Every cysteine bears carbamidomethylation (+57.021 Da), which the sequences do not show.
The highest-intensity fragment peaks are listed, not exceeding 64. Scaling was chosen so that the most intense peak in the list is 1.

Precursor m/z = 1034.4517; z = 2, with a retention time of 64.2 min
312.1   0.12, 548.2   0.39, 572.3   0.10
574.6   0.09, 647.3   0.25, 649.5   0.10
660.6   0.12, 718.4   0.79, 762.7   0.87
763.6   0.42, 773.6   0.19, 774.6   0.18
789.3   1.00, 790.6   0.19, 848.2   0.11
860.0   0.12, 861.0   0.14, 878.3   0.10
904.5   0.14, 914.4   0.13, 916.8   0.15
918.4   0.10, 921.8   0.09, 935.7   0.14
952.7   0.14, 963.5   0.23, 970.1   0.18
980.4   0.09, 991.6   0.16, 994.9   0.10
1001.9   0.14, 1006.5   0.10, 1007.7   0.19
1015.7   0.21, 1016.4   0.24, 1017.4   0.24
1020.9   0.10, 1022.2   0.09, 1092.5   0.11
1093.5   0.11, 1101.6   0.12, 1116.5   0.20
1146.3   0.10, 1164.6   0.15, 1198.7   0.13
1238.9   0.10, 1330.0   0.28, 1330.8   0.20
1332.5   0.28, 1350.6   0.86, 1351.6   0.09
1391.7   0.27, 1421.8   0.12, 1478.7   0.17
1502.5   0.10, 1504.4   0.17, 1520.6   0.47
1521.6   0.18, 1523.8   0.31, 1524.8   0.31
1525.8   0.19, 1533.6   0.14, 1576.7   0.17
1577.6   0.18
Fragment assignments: {"y5": 548.2, "y6": 647.3, "y7": 718.4, "y9": 904.5, "y10": 991.6, "y11": 1092.5, "y14": 1391.7, "y15": 1478.7, "b13": 1350.6, "b15": 1520.6, "b16": 1577.6, "b5-H2O": 572.3, "b11-H2O": 1146.3, "b13-H2O": 1332.5, "b13 isotope": 1351.6, "b15 isotope": 1521.6}
Call: VSCENSPSDTSSVAVGCLAQ, confident, 99%
Modified residues: only the fixed ones
Molecular formula: C81H134N24O35S2
Mass error: +0.2 ppm
Protein: Immunoglobulin heavy constant mu (IGHM, P01871)
Protein's organism: Homo sapiens
Specificity: one end was not made by the enzyme

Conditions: The sample under study is from Homo sapiens. Digestion enzyme: chymotrypsin. Fragmentation | CID. Fragment m/z values are accurate only to about 0.5.